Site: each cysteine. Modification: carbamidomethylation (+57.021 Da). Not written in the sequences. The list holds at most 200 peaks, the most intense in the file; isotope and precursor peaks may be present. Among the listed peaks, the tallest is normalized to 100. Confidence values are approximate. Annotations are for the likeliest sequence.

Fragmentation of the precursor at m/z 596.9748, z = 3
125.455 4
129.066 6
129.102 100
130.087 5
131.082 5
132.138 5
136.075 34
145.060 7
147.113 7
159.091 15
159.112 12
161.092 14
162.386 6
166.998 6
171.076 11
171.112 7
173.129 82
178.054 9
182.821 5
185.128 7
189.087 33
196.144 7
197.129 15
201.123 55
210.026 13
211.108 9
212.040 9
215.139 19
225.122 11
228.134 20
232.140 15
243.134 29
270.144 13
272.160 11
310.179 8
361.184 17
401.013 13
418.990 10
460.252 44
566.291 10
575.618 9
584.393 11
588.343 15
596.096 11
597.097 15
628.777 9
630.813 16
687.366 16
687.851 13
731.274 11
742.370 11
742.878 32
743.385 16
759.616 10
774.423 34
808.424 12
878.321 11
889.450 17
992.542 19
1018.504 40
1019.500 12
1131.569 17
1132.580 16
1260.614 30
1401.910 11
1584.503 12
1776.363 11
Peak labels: 232.140 is y_2, 361.184 is y_3, 460.252 is y_4, 588.343 is y_5, 774.423 is y_6, 889.450 is y_7, 1018.504 is y_8, 1131.569 is y_9, 566.291 is y_9^2, 1260.614 is y_10, 630.813 is y_10^2, 687.366 is y_11^2, 189.087 is b_2, 742.370 is y_12-H2O^2, 742.878 is y_12-NH3^2, 171.076 is b_2-H2O, 270.144 is b_3-H2O, 161.092 is a_2, 159.091 is W immonium, 743.385 is y_12-NH3^2 iso1, 1019.500 is y_8 iso1, 1132.580 is y_9 iso1
Plausible peptides:
1. TSVQIELEDWKVEGR (99%)
Calculated monoisotopic mass: 1787.9054 Da; Error: -1.6 ppm; Intensity explained: 39%; Measured neutral mass: 1787.903 Da

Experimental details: Sample origin: Salmo salar. Sample details: material: skin mucus; time: 7 weeks of feeding. Proteins were cut into peptides with trypsin. Spectra from Q Exactive, fragmentation method HCD.